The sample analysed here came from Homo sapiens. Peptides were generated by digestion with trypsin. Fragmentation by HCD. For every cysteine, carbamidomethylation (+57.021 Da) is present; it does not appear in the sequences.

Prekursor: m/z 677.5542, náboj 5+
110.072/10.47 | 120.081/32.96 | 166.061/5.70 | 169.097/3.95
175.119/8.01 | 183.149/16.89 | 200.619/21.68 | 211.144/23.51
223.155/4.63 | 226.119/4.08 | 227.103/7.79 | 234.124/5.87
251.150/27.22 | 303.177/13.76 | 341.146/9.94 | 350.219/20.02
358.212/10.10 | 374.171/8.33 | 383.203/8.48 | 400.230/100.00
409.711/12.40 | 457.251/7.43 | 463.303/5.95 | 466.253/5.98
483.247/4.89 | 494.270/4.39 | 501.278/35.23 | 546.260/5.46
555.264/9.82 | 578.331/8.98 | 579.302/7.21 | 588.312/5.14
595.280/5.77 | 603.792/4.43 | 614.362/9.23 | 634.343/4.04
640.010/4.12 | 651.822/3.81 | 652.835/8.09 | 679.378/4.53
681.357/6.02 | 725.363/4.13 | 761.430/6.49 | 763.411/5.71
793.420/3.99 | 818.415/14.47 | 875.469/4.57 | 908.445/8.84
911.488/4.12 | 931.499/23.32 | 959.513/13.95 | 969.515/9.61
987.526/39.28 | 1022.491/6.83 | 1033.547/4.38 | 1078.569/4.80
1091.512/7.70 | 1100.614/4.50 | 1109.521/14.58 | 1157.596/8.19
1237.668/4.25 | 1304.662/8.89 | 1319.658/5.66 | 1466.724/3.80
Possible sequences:
- IHVLDTNDNSPLFPAGDVQLHIPEFLTPGAR, 99%
PTMs: none | Molecular formula: C153H235N41O46 | Theoretical neutral mass: 3382.7310 Da | Precursor error: +1.1 ppm | Protein match: Protocadherin alpha-C1 (PCDHAC1, Q9H158) | Organism: Homo sapiens
Annotation: 110.072 Imm-H, 120.081 Imm-F, 169.097 internal PA, 175.119 y1, 183.149 internal PL-CO, 200.619 y4++, 211.144 internal PL, 223.155 a2, 226.119 internal PAG, 227.103 internal PE, 251.150 b2, 303.177 y3, 341.146 internal PAGD, 350.219 b3, 358.212 internal PLF, 374.171 internal PEF, 383.203 y4-NH3, 400.230 y4, 463.303 b4, 494.270 y9++, 501.278 y5, 546.260 b10-H2O++, 555.264 b10++, 578.331 b5, 595.280 b11-NH3++, 603.792 b11++, 614.362 y6, 640.010 y18+++, 651.822 b12-NH3++, 679.378 b6, 761.430 y7, 793.420 b7, 875.469 y16++, 908.445 b8, 959.513 y18++, 969.515 y9-H2O, 987.526 y9, 1022.491 b9, 1091.512 b10-H2O, 1100.614 y10, 1109.521 b10, 1237.668 y11, 1319.658 b12, 1466.724 b13